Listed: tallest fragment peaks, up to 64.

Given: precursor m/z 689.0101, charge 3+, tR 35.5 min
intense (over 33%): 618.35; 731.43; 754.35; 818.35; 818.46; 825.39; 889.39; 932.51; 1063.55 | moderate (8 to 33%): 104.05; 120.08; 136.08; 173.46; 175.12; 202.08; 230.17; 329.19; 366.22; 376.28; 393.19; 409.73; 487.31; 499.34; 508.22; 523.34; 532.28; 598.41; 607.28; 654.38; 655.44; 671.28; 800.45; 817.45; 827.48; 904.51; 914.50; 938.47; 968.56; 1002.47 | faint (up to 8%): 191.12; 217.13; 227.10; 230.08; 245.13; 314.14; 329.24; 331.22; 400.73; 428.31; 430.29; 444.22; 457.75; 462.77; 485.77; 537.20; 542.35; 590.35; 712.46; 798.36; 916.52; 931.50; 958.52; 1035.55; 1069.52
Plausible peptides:
  [TMT6plex]-TVGMLSNMIAFYDM[Oxidation]AR (prob. 0.99)
Mods: a TMT 6/10/11-plex tag on the N-terminus and oxidation on M14; Formula: C87[13C]4H146N21[15N]O26S3; Theoretical neutral mass: 2064.0045 Da; Cleavages seen: 14 of 15; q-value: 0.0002; Neutral mass: 2064.008 Da; Order not shown by the fragments: M14-A15
Peak labels:
* 932.51 = b7
* 825.39 = y7-CH4SO
* 618.35 = b4
* 889.39 = y7
* 731.43 = b5
* 1063.55 = b8
* 754.35 = y6-CH4SO
* 818.35 = y6
* 818.46 = b6
* 938.47 = y8-CH4SO
* 800.45 = b6-H2O
* 104.05 = imm M
* 671.28 = y5
* 136.08 = imm Y
* 120.08 = imm F
* 1002.47 = y8
* 607.28 = y5-CH4SO
* 487.31 = b3
* 914.50 = b7-H2O
* 329.19 = y3-CH4SO
* 230.17 = cleaved tag
* 508.22 = y4
* 202.08 = internal SN
* 175.12 = y1
* 904.51 = a7
* 393.19 = y3
* 444.22 = y4-CH4SO
* 1035.55 = a8
* 1069.52 = y9-CH4SO
* 590.35 = a4
* 430.29 = b2
* 331.22 = b1
Probable co-eluting peptide: [TMT6plex]-VVAVNDPFIDPEYM[Oxidation]VYMFK[TMT6plex] [z=4] - y1 376.28, b2 428.31, b3 499.34, y2 523.34, b4 598.41, y3 654.38, b5 712.46, y4 817.45, b6 827.48, y5 916.52

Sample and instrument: The sample under study is from Homo sapiens. Recorded for this sample: material: sperm from semen; clinical group: normal. The digestion used trypsin. Instrument: Orbitrap Fusion (fragmentation by HCD).